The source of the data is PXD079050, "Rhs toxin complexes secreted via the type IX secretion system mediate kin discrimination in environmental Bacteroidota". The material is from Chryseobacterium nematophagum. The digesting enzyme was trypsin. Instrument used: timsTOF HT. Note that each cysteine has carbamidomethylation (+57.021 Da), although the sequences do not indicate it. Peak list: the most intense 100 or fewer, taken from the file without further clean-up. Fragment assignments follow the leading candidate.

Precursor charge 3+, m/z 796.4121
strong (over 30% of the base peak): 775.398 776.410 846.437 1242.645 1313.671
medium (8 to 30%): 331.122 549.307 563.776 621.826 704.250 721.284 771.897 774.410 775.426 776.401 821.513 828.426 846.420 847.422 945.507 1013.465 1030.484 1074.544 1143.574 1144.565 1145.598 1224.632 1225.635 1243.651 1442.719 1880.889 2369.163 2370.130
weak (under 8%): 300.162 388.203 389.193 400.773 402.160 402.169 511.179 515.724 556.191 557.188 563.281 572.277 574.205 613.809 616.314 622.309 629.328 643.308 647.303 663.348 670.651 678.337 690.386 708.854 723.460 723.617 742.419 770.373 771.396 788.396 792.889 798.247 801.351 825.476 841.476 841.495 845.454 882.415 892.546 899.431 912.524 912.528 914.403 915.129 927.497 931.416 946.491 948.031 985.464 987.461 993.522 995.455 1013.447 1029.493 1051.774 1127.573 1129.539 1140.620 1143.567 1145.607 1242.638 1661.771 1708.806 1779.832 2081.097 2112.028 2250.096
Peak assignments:
y6+ 678.337
y7+ 775.398
y7++ 388.203
y8+ 846.437
y9+ 945.507
y10+ 1074.544
y11+ 1145.598
y19++ 993.522
b3+ 331.122
b4+ 402.160
b6+ 574.205
b7+ 721.284
b9+ 931.416
b10+ 1030.484
b11+ 1143.567
b12+ 1242.638
b13+ 1313.671
b14+ 1442.719
y11-H2O+ 1127.573
b6-H2O+ 556.191
b6-NH3+ 557.188
b7-NH3+ 704.250
b10-NH3+ 1013.465
b12-H2O+ 1224.632
y7+ iso1 776.401
b12-H2O+ iso1 1225.635
Shortlist:
1. DTNAGDFPLVLVAEVAPPVYN(+0.98)GK (probable)
PTMs: deamidation on N21; Elemental formula: C109H167N25O35; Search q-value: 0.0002; Neutral mass: 2386.214 Da; Residues whose order the peaks leave open: D1-N3, G5-D6, P8-L9, P18-K23